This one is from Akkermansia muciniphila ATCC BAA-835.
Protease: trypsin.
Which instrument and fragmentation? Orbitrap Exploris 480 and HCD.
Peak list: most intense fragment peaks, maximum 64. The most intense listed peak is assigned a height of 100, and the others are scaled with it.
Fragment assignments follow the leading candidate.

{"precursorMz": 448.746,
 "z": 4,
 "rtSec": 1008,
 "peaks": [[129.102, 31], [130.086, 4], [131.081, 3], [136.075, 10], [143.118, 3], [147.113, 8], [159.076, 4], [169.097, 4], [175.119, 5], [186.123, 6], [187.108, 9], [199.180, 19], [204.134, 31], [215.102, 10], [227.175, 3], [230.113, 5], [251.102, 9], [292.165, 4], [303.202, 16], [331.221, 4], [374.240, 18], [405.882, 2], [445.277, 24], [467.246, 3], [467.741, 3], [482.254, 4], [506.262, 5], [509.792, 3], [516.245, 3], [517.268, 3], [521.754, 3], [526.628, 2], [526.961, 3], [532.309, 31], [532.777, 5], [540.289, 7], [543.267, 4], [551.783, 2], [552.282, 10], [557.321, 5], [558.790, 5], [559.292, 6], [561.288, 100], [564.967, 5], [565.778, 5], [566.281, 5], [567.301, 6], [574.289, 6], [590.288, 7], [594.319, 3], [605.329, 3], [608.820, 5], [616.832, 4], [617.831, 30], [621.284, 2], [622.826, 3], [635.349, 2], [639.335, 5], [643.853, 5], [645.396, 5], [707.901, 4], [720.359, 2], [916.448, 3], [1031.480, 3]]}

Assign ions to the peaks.
147.113 -> y1; 204.134 -> y2; 303.202 -> y3; 374.240 -> y4; 445.277 -> y5; 532.309 -> y6; 645.396 -> y7; 594.319 -> y12 2+; 643.853 -> y13 2+; 707.901 -> y14 2+; 526.628 -> y15 3+; 564.967 -> y16 3+; 215.102 -> b2; 506.262 -> b4; 605.329 -> b5; 720.359 -> b6; 517.268 -> b9 2+; 574.289 -> b10 2+; 129.102 -> y1-H2O; 130.086 -> y1-NH3; 186.123 -> y2-H2O; 635.349 -> y13-NH3 2+; 565.778 -> b10-NH3 2+; 187.108 -> a2; 230.113 -> SAA internal; 136.075 -> Imm-Y; 526.961 -> y15 3+ iso1; 566.281 -> b10-NH3 2+ iso1

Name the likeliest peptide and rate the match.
{"VDYKVDKNANISAAVGK": 0.99}